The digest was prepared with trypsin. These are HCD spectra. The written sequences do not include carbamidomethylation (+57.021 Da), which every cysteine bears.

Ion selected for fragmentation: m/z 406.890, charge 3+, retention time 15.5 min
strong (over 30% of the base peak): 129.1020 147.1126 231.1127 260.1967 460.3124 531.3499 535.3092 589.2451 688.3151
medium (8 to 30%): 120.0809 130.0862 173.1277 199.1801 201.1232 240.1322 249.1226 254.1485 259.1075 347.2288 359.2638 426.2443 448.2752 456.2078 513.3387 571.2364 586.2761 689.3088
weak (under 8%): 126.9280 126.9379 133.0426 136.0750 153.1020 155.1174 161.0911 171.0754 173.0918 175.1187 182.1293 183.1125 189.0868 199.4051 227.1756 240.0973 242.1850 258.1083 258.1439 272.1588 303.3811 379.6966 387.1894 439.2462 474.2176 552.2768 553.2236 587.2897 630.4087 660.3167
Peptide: KEESDVATVLK, 99%
Mods: none; Intensity explained: 65%; Backbone bonds with an ion: 9 of 10; Order not shown by the fragments: K1-E2
Labelled peaks: [(129.1020, "y1-H2O"), (130.0862, "y1-NH3"), (147.1126, "y1"), (173.0918, "internal-AT"), (173.1277, "internal-TV-CO"), (183.1125, "internal-TV-H2O"), (201.1232, "internal-TV"), (240.1322, "b2-H2O"), (242.1850, "y2-H2O"), (254.1485, "internal-VAT-H2O"), (258.1439, "b2"), (260.1967, "y2"), (272.1588, "internal-VAT"), (359.2638, "y3"), (387.1894, "b3"), (456.2078, "b4-H2O"), (460.3124, "y4"), (474.2176, "b4"), (513.3387, "y5-H2O"), (531.3499, "y5"), (571.2364, "b5-H2O"), (589.2451, "b5"), (660.3167, "a6"), (688.3151, "b6")]